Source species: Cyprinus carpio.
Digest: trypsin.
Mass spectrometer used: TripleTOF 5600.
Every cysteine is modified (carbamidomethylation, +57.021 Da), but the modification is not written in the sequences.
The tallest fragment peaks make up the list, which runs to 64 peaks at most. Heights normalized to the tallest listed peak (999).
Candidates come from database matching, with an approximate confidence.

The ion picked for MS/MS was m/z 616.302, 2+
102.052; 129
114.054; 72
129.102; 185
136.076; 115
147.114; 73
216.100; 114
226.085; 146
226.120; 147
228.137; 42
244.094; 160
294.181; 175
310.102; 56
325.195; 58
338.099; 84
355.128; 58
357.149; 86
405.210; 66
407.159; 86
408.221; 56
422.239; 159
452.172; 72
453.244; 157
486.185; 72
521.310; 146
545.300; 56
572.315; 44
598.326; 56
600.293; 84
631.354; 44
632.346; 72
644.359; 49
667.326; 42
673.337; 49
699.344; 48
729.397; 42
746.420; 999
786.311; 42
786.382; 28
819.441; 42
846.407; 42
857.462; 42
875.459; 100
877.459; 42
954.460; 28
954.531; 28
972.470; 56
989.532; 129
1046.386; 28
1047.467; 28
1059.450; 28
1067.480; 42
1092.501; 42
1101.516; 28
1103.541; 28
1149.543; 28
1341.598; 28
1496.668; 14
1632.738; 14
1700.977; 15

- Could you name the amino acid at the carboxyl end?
  Lysine (K).

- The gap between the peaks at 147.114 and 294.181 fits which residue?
  The difference is 147.067, which corresponds to phenylalanine (F), residue mass 147.068.

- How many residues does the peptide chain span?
  Its length is 10 residues.

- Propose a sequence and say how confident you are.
  (+42.01)-AENEPQVQFK
Match confidence: 0.99

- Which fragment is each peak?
  147.114 = y1, 294.181 = y2, 422.239 = y3, 521.310 = y4, 746.420 = y6, 875.459 = y7, 114.054 = b1, 486.185 = b4, 129.102 = y1-H2O, 405.210 = y3-NH3, 632.346 = y5-NH3, 729.397 = y6-NH3, 857.462 = y7-H2O, 972.470 = y8-NH3, 1101.516 = y9-NH3, 1067.480 = b9-H2O, 216.100 = int. EN-CO, 226.085 = int. EN-H2O, 226.120 = int. PQ, 244.094 = int. EN, 453.244 = int. PQVQ

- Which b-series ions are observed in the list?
  b1 and b4.

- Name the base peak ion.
  At m/z 746.420: y6, corresponding to the last 6 residues (PQVQFK), charge 1+.